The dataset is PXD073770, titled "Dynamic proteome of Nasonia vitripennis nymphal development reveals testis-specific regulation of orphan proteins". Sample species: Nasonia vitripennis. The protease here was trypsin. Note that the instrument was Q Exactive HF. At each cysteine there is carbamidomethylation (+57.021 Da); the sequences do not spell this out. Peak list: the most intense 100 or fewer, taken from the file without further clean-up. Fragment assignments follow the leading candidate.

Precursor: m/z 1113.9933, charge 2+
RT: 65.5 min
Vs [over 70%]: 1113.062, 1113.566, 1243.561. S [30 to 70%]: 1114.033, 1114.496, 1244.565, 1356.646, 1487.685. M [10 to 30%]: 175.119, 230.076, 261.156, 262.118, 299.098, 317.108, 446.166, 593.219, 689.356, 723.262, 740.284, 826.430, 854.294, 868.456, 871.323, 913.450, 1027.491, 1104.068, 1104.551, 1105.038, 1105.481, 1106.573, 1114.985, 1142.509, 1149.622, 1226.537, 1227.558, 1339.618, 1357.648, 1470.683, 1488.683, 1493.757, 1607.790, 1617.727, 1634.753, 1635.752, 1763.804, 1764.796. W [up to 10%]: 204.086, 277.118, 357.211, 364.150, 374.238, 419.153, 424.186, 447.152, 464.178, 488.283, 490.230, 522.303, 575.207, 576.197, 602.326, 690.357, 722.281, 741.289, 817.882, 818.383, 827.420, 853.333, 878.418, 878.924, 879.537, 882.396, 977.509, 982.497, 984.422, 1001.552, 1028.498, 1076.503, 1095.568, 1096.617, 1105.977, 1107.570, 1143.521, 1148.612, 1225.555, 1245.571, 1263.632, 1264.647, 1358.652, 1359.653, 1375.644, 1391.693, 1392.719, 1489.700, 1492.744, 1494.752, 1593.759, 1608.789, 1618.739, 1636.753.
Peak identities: y2 +NK 261.156; y3 +L 374.238; y4 +N 488.283; y5 +N 602.326; y6 +S 689.356; y8 +SH 913.450; y9 +N 1027.491; y10 +D 1142.509; y11 +T 1243.561; y12 +I 1356.646; y13 +M 1487.685; y14 +F 1634.753; y14++ 817.882; y15 +E 1763.804; y15++ 882.396; b2 +DN 230.076; b3 +S 317.108; b4 +F 464.178; b5 +E 593.219; b6 +F 740.284; b7 +M 871.323; b8 +I 984.422; y3-NH3 357.211; y11-H2O 1225.555; y11-NH3 1226.537; y12-NH3 1339.618; y14-NH3 1617.727; b3-H2O 299.098; b4-H2O 446.166; b4-NH3 447.152; b5-H2O 575.207; b5-NH3 576.197; b6-H2O 722.281; b6-NH3 723.262; b7-NH3 854.294; parent-NH3++ 1105.481; internal FE 277.118; internal SFE 364.150; internal FEF 424.186; y6 13C 690.357; b6 13C 741.289; y14++ 13C 818.383; y9 13C 1028.498; parent-NH3++ 13C 1105.977; y10 13C 1143.521; y11 13C 1244.565; y11 13C2 1245.571; y12 13C 1357.648; y12 13C2 1358.652; y12 13C3 1359.653; y13 13C 1488.683; y14-NH3 13C 1618.739; y14 13C 1635.752; y14 13C2 1636.753; y15 13C 1764.796
Proposed sequence: DNSFEFMITDNSHSNNLNK, firm, 99%
Chemical formula: C93H139N27O35S; Error: +3.3 ppm; Protein match: Uncharacterized protein (100115743, A0A7M7LIW5); Location: 163-181; Measured neutral mass: 2225.972 Da; Order taken from the database: D1-N2, S12-H13, N18-K19